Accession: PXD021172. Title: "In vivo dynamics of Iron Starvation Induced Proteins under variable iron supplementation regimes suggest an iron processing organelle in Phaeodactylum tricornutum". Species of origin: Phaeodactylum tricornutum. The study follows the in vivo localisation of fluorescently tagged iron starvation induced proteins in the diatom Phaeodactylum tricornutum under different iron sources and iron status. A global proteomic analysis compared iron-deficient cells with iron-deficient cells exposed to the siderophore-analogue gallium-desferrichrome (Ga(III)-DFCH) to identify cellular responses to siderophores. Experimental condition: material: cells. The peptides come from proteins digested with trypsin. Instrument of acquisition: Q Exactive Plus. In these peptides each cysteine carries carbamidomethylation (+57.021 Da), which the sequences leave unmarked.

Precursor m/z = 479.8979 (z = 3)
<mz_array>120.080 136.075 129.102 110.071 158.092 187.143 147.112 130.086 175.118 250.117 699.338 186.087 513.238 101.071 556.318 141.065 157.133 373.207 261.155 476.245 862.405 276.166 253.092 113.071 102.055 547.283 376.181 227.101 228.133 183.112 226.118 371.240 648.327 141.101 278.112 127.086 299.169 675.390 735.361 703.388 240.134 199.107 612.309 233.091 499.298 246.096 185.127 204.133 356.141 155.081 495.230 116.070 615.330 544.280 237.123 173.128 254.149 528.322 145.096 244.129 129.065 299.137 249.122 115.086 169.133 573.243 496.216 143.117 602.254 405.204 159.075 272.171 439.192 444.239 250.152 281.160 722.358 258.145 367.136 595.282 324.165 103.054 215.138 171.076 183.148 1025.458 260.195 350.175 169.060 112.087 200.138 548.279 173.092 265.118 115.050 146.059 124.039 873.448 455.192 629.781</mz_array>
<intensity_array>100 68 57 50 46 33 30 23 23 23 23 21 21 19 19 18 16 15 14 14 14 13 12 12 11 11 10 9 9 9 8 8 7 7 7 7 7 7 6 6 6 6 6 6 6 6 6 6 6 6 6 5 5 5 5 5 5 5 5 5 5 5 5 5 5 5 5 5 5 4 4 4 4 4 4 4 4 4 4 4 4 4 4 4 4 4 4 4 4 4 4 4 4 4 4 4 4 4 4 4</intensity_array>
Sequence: NAINYYSVHDNK
Chance of being right: 99%
Modified residues: none
Theoretical neutral mass: 1436.6684 Da
Matched intensity: 40%
Bonds covered: 10 of 11
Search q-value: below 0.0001
Residues the ladder does not order: N1-A2
Assignments: 110.071 immonium H, 129.102 y1-H2O, 130.086 y1-NH3, 136.075 immonium Y, 147.112 y1, 158.092 a2, 169.060 b2-NH3, 186.087 b2, 244.129 y2-NH3, 261.155 y2, 281.160 b3-H2O, 299.169 b3, 324.165 internal SVH, 350.175 y6^2, 367.136 internal HDN, 376.181 y3, 439.192 internal SVHD, 495.230 y4-H2O, 496.216 y4-NH3, 513.238 y4, 595.282 y5-NH3, 612.309 y5, 699.338 y6, 862.405 y7, 1025.458 y8